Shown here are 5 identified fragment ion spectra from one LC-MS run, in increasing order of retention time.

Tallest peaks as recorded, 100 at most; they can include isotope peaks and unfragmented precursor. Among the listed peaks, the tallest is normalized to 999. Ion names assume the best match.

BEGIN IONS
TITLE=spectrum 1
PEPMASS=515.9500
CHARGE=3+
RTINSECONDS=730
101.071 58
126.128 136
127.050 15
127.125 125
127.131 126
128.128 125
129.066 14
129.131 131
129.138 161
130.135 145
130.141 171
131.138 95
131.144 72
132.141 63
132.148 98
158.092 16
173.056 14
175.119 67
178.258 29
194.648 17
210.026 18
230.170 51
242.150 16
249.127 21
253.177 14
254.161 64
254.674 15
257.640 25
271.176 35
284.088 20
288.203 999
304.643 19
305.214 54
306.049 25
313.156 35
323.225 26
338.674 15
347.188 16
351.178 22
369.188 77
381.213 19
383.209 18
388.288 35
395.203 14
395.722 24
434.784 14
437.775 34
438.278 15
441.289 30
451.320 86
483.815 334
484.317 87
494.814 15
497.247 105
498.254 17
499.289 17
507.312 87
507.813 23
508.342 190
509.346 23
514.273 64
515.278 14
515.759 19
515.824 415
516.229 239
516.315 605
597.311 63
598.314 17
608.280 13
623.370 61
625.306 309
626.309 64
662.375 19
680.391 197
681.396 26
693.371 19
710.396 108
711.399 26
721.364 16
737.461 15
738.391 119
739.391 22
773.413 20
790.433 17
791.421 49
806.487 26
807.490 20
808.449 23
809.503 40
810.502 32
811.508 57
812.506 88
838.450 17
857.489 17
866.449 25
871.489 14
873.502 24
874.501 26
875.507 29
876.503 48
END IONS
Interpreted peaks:
ion	m/z
y(1) +K(tmtpro)	451.320
y(2) +G	508.342
y(2)++	254.674
y(3) +D	623.370
y(4) +G	680.391
y(5) +Q	808.449
b(2) +RP	254.161
b(3) +D	369.188
b(4) +Q	497.247
b(4)++	249.127
b(5) +Q	625.306
b(5)++	313.156
b(6) +L	738.391
b(7) +Q	866.449
y(4)-H2O	662.375
y(5)-H2O	790.433
y(5)-NH3	791.421
y(5)-H2O++	395.722
b(3)-H2O	351.178
b(5)-NH3	608.280
b(5)-NH3++	304.643
b(6)-NH3	721.364
a(5)	597.311
a(6)	710.396
a(7)	838.450
immonium Q	101.071
tag ion	305.214
reporter	126.128
reporter	127.125
reporter	127.131
reporter	128.128
reporter	129.131
reporter	129.138
reporter	130.135
reporter	130.141
reporter	131.138
reporter	131.144
reporter	132.141
reporter	132.148
b(4) 13C	498.254
y(2) 13C	509.346
a(5) 13C	598.314
b(5) 13C	626.309
y(4) 13C	681.396
a(6) 13C	711.399
b(6) 13C	739.391
Best match: RPDQQLQGDGK(tmtpro) (prob. 0.99)

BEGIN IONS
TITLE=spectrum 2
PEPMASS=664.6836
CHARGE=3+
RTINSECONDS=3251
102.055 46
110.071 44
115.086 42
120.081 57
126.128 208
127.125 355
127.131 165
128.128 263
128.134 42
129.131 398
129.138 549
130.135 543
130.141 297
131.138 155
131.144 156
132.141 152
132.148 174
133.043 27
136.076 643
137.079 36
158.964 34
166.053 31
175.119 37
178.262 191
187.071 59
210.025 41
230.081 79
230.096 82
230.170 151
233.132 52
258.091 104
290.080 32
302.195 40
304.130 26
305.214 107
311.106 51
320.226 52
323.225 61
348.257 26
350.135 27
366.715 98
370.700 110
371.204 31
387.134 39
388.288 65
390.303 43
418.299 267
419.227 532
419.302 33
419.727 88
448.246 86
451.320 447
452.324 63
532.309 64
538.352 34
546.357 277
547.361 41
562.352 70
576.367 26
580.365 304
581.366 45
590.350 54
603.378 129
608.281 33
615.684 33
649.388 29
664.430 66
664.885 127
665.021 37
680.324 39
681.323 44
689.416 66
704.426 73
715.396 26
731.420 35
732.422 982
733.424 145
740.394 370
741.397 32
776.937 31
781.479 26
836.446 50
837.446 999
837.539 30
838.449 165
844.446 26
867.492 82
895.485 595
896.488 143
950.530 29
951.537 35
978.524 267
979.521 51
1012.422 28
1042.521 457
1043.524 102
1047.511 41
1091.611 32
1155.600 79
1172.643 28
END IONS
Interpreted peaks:
ion	m/z
y(1) +K(tmtpro)	451.320
y(2) +E	580.365
y(3) +C(cam)	740.394
y(3)++	370.700
y(4) +P	837.446
y(4)++	419.227
y(5) +I	950.530
b(1) +(tmtpro)-I	418.299
b(2) +Q	546.357
b(3) +G	603.378
b(4) +E	732.422
b(5) +Y	895.485
b(6) +M(ox)	1042.521
b(7) +I	1155.600
y(2)-H2O	562.352
b(4)-NH3	715.396
b(6)-CH4SO	978.524
b(7)-CH4SO	1091.611
a(1)	390.303
a(4)	704.426
a(5)	867.492
int. GE	187.071
int. PC(cam)-CO	230.096
int. PC(cam)	258.091
int. C(cam)E	290.080
int. YM(ox)	311.106
int. GEY	350.135
int. PC(cam)E	387.134
immonium E	102.055
immonium C(cam)	133.043
immonium Y	136.076
tag ion	305.214
reporter	126.128
reporter	127.125
reporter	127.131
reporter	128.128
reporter	128.134
reporter	129.131
reporter	129.138
reporter	130.135
reporter	130.141
reporter	131.138
reporter	131.144
reporter	132.141
reporter	132.148
immonium Y 13C	137.079
y(3)++ 13C	371.204
b(1) 13C	419.302
y(4)++ 13C	419.727
y(1) 13C	452.324
b(2) 13C	547.361
y(2) 13C	581.366
b(4) 13C	733.424
y(3) 13C	741.397
y(4) 13C	838.449
b(5) 13C	896.488
y(5) 13C	951.537
b(6)-CH4SO 13C	979.521
b(6) 13C	1043.524
Best match: (tmtpro)-IQGEYM(ox)IPC(cam)EK(tmtpro) (prob. 0.99)

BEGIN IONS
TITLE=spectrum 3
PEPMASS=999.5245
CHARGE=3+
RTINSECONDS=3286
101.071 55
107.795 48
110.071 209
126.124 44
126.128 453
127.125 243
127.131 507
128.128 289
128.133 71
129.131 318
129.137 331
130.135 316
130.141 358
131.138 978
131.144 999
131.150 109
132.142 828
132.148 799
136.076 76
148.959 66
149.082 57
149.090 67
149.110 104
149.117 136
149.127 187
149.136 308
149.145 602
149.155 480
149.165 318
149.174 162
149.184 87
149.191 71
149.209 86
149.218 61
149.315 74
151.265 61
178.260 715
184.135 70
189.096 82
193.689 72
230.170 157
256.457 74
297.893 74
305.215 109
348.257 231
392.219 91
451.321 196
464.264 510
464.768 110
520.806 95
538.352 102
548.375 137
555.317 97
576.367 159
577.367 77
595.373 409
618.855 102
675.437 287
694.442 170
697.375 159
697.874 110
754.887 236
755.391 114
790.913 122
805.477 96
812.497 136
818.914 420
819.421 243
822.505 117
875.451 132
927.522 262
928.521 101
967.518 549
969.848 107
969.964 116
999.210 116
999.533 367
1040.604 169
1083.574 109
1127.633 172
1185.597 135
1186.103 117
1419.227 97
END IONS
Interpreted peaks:
ion	m/z
y(1) +K(tmtpro)	451.321
y(2) +S	538.352
y(3) +G	595.373
y(4) +V	694.442
y(5) +Q	822.505
y(7) +TC(cam)	1083.574
b(3) +(tmtpro)-GLT	576.367
b(4) +V	675.437
b(5) +H	812.497
b(6) +D	927.522
b(6)++	464.264
b(7) +L	1040.604
b(7)++	520.806
b(8) +S	1127.633
b(10)++ +HE	697.375
b(11)++ +D	754.887
b(13)++ +AG	818.914
b(14)++ +L	875.451
y(3)-H2O	577.367
y(5)-NH3	805.477
y(15)-NH3++	969.964
b(8)-H2O++	555.317
a(3)	548.375
immonium Q	101.071
immonium H	110.071
immonium Y	136.076
tag ion	305.215
reporter	126.124
reporter	126.128
reporter	127.125
reporter	127.131
reporter	128.128
reporter	128.133
reporter	129.131
reporter	129.137
reporter	130.135
reporter	130.141
reporter	131.138
reporter	131.144
reporter	131.150
reporter	132.142
reporter	132.148
b(6)++ 13C	464.768
b(10)++ 13C	697.874
b(11)++ 13C	755.391
b(13)++ 13C	819.421
b(6) 13C	928.521
Best match: (tmtpro)-GLTVHDLSHEDAGLYTC(cam)QVGSK(tmtpro) isolated at M+1 (prob. 0.99)

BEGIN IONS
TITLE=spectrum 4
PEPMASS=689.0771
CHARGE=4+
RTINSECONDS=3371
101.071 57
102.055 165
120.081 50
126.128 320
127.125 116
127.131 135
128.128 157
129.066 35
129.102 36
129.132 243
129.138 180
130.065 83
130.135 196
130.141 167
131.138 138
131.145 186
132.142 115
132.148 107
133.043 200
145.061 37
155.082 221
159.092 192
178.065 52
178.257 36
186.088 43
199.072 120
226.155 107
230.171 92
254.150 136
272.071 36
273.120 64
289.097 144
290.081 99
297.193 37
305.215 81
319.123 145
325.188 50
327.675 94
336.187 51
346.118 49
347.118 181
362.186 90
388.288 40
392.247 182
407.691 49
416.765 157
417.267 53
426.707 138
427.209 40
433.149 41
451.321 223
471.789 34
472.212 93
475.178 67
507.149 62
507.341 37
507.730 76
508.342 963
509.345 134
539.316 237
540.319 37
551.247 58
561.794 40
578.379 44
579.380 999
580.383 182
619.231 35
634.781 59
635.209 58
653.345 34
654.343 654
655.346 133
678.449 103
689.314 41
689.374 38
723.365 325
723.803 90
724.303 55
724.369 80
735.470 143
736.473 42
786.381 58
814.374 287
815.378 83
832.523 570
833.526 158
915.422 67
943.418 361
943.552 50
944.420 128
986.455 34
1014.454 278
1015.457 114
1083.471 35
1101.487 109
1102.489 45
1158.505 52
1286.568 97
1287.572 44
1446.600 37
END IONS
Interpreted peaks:
ion	m/z
y(1) +K(tmtpro)	451.321
y(2) +G	508.342
y(3) +A	579.380
y(4) +V	678.449
y(5) +G	735.470
y(6) +P	832.523
y(6)++	416.765
b(1) +(tmtpro)-S	392.247
b(2) +F	539.316
b(3) +D	654.343
b(4) +C(cam)	814.374
b(5) +E	943.418
b(6) +A	1014.454
b(7) +S	1101.487
b(8) +G	1158.505
b(9) +Q	1286.568
b(10) +C(cam)	1446.600
y(7)-NH3	943.552
b(7)-H2O	1083.471
a(4)	786.381
a(5)	915.422
a(6)	986.455
int. AG	129.066
int. SG	145.061
int. PG	155.082
int. GQ	186.088
int. PGV	254.150
int. C(cam)E-H2O	272.071
int. SGQ	273.120
int. QC(cam)	289.097
int. C(cam)E	290.081
int. C(cam)W-CO	319.123
int. PGVA	325.188
int. GQC(cam)	346.118
int. C(cam)W	347.118
int. SGQC(cam)	433.149
int. QC(cam)W	475.178
int. C(cam)WC(cam)	507.149
int. QC(cam)WC(cam)	635.209
immonium Q	101.071
immonium E	102.055
immonium F	120.081
immonium C(cam)	133.043
immonium W	159.092
tag ion	305.215
reporter	126.128
reporter	127.125
reporter	127.131
reporter	128.128
reporter	129.132
reporter	129.138
reporter	130.135
reporter	130.141
reporter	131.138
reporter	131.145
reporter	132.142
reporter	132.148
y(6)++ 13C	417.267
y(2) 13C	509.345
b(2) 13C	540.319
y(3) 13C	580.383
b(3) 13C	655.346
y(5) 13C	736.473
b(4) 13C	815.378
y(6) 13C	833.526
b(5) 13C	944.420
b(6) 13C	1015.457
b(7) 13C	1102.489
b(9) 13C	1287.572
Best match: (tmtpro)-SFDC(cam)EASGQC(cam)WC(cam)QPGVAGK(tmtpro) isolated at M+1 (prob. 0.99)

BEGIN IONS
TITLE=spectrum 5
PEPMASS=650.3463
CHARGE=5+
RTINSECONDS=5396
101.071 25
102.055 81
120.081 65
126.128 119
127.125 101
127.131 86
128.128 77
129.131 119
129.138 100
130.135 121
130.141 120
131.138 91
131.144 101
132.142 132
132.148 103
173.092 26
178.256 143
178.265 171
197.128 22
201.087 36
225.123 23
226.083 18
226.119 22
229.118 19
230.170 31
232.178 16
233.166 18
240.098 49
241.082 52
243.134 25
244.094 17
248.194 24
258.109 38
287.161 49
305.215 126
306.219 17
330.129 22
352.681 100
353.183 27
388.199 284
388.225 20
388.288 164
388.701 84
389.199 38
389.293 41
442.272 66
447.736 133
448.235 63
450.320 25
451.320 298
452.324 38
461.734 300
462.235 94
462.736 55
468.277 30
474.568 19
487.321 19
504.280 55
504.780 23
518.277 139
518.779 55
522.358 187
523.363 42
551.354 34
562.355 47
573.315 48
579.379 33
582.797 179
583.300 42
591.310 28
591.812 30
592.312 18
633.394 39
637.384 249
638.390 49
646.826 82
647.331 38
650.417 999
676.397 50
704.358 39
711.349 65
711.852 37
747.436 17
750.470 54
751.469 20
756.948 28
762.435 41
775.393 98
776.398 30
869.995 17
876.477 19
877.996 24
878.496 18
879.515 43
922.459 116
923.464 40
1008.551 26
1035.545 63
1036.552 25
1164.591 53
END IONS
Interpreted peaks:
ion	m/z
y(1) +K(tmtpro)	451.320
y(2) +A	522.358
y(3) +D	637.384
y(4) +I	750.470
y(5) +E	879.515
y(6) +E	1008.551
y(10)++	877.996
b(1) +(tmtpro)-H	442.272
b(2) +M	573.315
b(2)++	287.161
b(3) +M	704.358
b(3)++	352.681
b(4) +A	775.393
b(4)++	388.199
b(5) +F	922.459
b(5)++	461.734
b(6) +I	1035.545
b(6)++	518.277
b(7) +E	1164.591
b(7)++	582.797
b(8)++ +Q	646.826
b(9)++ +E	711.349
int. EA-CO	173.092
int. EA	201.087
int. IE-H2O	225.123
int. NE-H2O	226.083
int. ID	229.118
int. EQ-H2O	240.098
int. IE	243.134
int. NE	244.094
int. EQ	258.109
int. AEE	330.129
int. EK(tmtpro)	562.355
int. EK(tmtpro)A	633.394
int. NEK(tmtpro)	676.397
int. ANEK(tmtpro)	747.436
int. EK(tmtpro)AE	762.435
immonium Q	101.071
immonium E	102.055
immonium F	120.081
tag ion	305.215
reporter	126.128
reporter	127.125
reporter	127.131
reporter	128.128
reporter	129.131
reporter	129.138
reporter	130.135
reporter	130.141
reporter	131.138
reporter	131.144
reporter	132.142
reporter	132.148
tag ion 13C	306.219
b(3)++ 13C	353.183
b(4)++ 13C	388.701
b(4)++ 13C2	389.199
y(1) 13C	452.324
b(5)++ 13C	462.235
b(5)++ 13C2	462.736
b(6)++ 13C	518.779
y(2) 13C	523.363
b(7)++ 13C	583.300
y(3) 13C	638.390
b(8)++ 13C	647.331
b(9)++ 13C	711.852
y(4) 13C	751.469
b(4) 13C	776.398
y(10)++ 13C	878.496
b(5) 13C	923.464
b(6) 13C	1036.552
Best match: (tmtpro)-HMMAFIEQEANEK(tmtpro)AEEIDAK(tmtpro) isolated at M+1 (prob. 0.98)

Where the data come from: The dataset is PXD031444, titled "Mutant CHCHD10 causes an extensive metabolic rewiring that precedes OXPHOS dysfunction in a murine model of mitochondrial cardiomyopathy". The origin of the sample is Mus musculus. Recorded for this sample: material: heart. The proteins underwent trypsin digestion. Instrument: Orbitrap Fusion Lumos, HCD.